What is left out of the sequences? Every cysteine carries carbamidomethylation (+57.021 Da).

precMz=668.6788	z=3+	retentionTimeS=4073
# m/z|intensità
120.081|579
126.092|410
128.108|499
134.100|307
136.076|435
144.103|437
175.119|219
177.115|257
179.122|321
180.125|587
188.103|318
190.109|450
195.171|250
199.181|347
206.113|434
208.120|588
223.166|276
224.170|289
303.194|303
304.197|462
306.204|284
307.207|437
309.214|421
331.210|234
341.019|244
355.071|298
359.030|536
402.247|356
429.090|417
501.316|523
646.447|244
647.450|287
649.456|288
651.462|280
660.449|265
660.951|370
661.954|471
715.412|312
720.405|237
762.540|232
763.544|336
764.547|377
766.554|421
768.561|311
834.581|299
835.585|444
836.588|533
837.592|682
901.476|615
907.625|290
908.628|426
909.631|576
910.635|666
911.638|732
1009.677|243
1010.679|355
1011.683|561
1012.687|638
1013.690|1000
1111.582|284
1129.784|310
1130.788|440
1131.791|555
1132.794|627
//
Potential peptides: {"LMGEFLVNAQGEDVVAGVR": "90%"}
PTMs: none
Elemental formula: C87H142N24O28S
Precursor mass error: -0.0 ppm
Share of listed intensity explained: 11%
Bonds covered: 6 of 18
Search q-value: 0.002
Neutral mass: 2003.015 Da
Explained peaks:
ion	m/z
y1	175.119
y3	331.210
y4	402.247
y5	501.316
y7	715.412
y9	901.476
imm(F)	120.081

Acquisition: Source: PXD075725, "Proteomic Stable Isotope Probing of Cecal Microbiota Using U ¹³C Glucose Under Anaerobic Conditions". Proteins extracted from anaerobic cultures, FASP trypsin digestion (30 kDa filters), desalted; 1 µg peptides on XSelect CSH C18 nanoLC, 90 min gradient, Orbitrap Fusion DDA, HCD MS2 at 30,000 resolution, 5 m/z isolation window. Recorded for this sample: organism: mouse cecal microbiota; treatment: 100% U-13C glucose labelling; medium: deoxygenated M9 medium with 0.3 g/L sodium thioglycolate; setting: anaerobic incubation. Protease: trypsin. For these measurements the instrument was Orbitrap Fusion Lumos and fragmentation was done by HCD.